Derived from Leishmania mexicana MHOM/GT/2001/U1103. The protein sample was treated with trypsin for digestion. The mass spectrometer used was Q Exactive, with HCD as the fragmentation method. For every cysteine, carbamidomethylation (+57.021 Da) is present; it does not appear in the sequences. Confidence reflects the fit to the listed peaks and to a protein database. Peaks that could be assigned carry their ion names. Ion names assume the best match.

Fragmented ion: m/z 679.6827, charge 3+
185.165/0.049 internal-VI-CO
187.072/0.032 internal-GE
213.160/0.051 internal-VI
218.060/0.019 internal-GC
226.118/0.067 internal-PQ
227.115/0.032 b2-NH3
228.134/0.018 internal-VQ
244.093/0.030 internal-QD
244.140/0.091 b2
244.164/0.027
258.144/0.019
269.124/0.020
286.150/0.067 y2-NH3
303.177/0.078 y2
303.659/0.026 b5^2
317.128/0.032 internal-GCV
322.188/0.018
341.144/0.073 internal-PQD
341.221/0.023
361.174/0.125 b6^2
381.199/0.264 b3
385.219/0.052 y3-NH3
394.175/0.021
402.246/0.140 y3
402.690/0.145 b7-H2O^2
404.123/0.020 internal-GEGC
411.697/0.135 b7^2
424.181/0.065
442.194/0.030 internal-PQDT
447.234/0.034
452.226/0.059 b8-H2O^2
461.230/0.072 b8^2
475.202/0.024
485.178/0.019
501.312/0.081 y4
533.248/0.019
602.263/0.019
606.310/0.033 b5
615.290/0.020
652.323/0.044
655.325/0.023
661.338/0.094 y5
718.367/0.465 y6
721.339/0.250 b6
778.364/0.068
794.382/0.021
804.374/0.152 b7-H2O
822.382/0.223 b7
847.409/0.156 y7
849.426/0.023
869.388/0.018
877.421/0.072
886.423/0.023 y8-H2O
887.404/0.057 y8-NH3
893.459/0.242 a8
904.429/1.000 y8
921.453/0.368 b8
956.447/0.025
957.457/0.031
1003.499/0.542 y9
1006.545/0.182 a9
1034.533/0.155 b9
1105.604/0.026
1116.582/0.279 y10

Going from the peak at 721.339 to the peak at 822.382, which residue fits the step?
Peak-to-peak difference 101.043; matches threonine (T), residue mass 101.048.

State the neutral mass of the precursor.
Using (m/z − 1.00728) × 3, the mass is 2036.026 Da.

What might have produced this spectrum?
1) SRHPQDTVIVGEGCVVQR: firm